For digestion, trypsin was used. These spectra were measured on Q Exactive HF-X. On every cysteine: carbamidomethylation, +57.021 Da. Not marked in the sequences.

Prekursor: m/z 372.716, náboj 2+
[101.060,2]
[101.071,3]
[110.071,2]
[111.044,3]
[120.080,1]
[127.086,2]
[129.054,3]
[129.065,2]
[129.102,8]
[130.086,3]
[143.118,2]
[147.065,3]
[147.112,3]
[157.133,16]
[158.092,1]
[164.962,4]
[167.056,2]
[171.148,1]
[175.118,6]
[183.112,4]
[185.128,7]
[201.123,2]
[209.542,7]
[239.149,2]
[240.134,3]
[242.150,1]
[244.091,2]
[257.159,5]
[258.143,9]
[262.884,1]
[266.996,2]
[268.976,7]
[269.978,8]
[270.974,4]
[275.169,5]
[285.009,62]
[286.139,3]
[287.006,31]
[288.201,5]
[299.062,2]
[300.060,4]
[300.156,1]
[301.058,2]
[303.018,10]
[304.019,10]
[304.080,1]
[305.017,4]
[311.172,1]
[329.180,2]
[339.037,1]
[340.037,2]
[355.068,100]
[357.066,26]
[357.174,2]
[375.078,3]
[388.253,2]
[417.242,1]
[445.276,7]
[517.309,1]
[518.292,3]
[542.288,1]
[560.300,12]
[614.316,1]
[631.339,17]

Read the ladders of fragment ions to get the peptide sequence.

Precursor: m/z 372.716; charge: 2+; neutral mass: 743.417 Da.

y ladder as read from the C-terminus, with water plus a proton (19.018) as the base:
y1 147.112: +128.094 = K
y2 275.169: +128.057 = Q
y3 388.253: +113.084 = L/I
y4 445.276: +57.023 = G
y5 560.300: +115.024 = D
y6 631.339: +71.039 = A
Final y -> MH+: 113.09 = L/I

b-ion ladder, read starting at the N-terminus, from a single proton (1.007):
b2 185.128: +184.121 = a gap that fits A + L/I (order open)
b3 300.156: +115.028 = D
b4 357.174: +57.018 = G
Mass difference, last b ion to MH+ minus H2O: 369.24 = a gap that this step does not resolve

LADGLQK matches; calculated mass 743.418 Da. The masses do not tell L from I, so that choice is not read from the ladders.

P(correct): 0.99
Fragment ions:
imm(Q) 101.071
y1-H2O 129.102
y1-NH3 130.086
y1 147.112
a2 157.133
b2 185.128
y2-H2O 257.159
y2-NH3 258.143
y2 275.169
b3 300.156
a4 329.180
b4 357.174
y3 388.253
y4 445.276
y5-H2O 542.288
y5 560.300
y6-NH3 614.316
y6 631.339